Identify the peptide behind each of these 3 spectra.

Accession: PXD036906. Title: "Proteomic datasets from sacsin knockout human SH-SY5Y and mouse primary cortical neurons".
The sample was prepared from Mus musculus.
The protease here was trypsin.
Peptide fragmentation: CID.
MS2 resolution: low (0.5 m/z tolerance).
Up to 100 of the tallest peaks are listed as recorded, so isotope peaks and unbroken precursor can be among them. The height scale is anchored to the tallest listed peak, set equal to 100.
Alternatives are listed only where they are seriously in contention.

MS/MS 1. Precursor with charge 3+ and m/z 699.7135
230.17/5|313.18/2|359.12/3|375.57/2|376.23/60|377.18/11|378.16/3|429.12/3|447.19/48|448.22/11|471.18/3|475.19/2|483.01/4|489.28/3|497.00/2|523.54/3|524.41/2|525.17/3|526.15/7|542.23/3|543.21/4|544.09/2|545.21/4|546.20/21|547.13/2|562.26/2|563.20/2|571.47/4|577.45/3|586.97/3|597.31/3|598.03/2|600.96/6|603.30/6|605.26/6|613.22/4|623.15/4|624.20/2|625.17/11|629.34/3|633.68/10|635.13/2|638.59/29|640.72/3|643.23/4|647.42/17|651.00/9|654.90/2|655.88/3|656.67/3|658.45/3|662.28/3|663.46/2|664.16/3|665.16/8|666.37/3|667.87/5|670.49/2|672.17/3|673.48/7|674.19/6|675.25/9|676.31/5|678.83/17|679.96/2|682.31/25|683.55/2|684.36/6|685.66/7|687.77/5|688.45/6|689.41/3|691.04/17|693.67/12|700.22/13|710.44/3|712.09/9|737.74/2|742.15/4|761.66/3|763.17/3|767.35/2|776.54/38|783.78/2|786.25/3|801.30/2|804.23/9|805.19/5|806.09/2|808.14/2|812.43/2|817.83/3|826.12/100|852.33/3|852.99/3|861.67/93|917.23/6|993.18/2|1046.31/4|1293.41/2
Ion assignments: 376.23 [y1+], 447.19 [y2+], 546.20 [y3+], 675.25 [y4+], 804.23 [y5+], 647.42 [b9++], 712.09 [b10++], 776.54 [b11++], 826.12 [b12++], 861.67 [b13++], 429.12 [y2-H2O+], 638.59 [b9-H2O++ or b9-NH3++], 693.67 [parent-H2O+++], 377.18 [y1+ iso1], 448.22 [y2+ iso1], 547.13 [y3+ iso1], 676.31 [y4+ iso1], 805.19 [y5+ iso1]
Interpretation: [TMT6plex]-EPVQYFNSVEEVAK[TMT6plex] (prob. 99%)
Mods: a TMT 6/10/11-plex tag on the N-terminus and a TMT 6/10/11-plex tag on K14 | Formula: C90[13C]8H151N19[15N]2O29 | Intensity explained: 58% | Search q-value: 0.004 | Taxon: Mus musculus | Order taken from the database: E1-V9

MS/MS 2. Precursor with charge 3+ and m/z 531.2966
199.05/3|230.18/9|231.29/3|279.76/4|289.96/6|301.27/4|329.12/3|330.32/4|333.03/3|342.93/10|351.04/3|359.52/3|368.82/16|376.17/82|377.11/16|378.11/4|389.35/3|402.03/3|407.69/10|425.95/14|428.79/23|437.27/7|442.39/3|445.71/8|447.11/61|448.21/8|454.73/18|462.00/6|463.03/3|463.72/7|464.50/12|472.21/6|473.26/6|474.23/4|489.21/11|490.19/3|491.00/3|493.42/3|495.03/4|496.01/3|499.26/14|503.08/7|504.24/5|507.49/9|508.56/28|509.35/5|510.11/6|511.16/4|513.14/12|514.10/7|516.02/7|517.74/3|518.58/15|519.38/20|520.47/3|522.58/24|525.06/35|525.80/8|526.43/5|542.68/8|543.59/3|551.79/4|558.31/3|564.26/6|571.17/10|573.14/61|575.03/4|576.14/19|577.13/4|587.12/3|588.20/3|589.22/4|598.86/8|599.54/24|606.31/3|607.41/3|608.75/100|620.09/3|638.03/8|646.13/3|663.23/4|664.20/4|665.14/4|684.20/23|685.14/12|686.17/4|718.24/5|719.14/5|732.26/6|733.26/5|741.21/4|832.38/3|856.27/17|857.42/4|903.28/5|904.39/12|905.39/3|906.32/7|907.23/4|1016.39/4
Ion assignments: 376.17 [y1+], 447.11 [y2+], 576.14 [y3+], 425.95 [y5++], 454.73 [y6++], 571.17 [b3+], 684.20 [b4+], 741.21 [b5+], 856.27 [b6+], 428.79 [b6++], 1016.39 [b7+], 508.56 [b7++], 573.14 [b8++], 608.75 [b9++], 599.54 [b9-H2O++], 525.06 [parent-H2O+++], 377.11 [y1+ iso1], 448.21 [y2+ iso1], 577.13 [y3+ iso1], 685.14 [b4+ iso1], 857.42 [b6+ iso1]
Interpretation: [TMT6plex]-IEVIGDC[Carbamidomethyl]EAK[TMT6plex] (prob. 99%)
Mods: a TMT 6/10/11-plex tag on the N-terminus, carbamidomethylation on C7 and a TMT 6/10/11-plex tag on K10 | Formula: C63[13C]8H120N14[15N]2O22S | Intensity explained: 55% | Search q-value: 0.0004 | Taxon: Mus musculus | Order taken from the database: I1-V3

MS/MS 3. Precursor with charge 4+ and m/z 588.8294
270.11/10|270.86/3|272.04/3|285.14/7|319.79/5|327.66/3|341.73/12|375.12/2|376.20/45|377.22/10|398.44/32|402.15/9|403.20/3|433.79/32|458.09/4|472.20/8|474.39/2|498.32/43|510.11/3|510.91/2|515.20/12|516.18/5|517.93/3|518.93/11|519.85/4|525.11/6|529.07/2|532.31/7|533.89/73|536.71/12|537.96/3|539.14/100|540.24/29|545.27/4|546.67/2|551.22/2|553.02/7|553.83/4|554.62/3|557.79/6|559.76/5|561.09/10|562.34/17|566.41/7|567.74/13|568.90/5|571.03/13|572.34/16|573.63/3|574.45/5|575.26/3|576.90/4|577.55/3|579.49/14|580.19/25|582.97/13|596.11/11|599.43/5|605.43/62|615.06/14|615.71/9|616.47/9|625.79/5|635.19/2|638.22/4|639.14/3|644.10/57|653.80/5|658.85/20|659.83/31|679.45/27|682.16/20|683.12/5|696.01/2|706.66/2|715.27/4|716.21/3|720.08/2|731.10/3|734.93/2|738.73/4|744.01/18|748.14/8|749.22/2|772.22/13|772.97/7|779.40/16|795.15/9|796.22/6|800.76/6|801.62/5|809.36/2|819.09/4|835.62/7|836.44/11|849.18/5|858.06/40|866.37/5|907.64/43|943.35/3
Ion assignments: 376.20 [y1+], 539.14 [y2+], 270.11 [y2++], 638.22 [y3+], 809.36 [y5+], 518.93 [y7++], 562.34 [y8++], 644.10 [y9++], 679.45 [y10++], 744.01 [y11++], 779.40 [y12++], 472.20 [b2+], 682.16 [b4+], 866.37 [b6+], 433.79 [b6++], 498.32 [b7++], 533.89 [b8++], 615.06 [b9++], 658.85 [b10++], 772.22 [b12++], 858.06 [b14++], 907.64 [b15++], 377.22 [y1+ iso1], 540.24 [y2+ iso1], 683.12 [b4+ iso1]
Interpretation: [TMT6plex]-QNPLLAEAYSNLGNVYK[TMT6plex] (prob. 99%)
Mods: a TMT 6/10/11-plex tag on the N-terminus and a TMT 6/10/11-plex tag on K17 | Formula: C101[13C]8H172N24[15N]2O31 | Intensity explained: 55% | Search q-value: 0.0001 | Taxon: Mus musculus | Order taken from the database: Q1-N2, P3-L4, N11-L12, G13-N14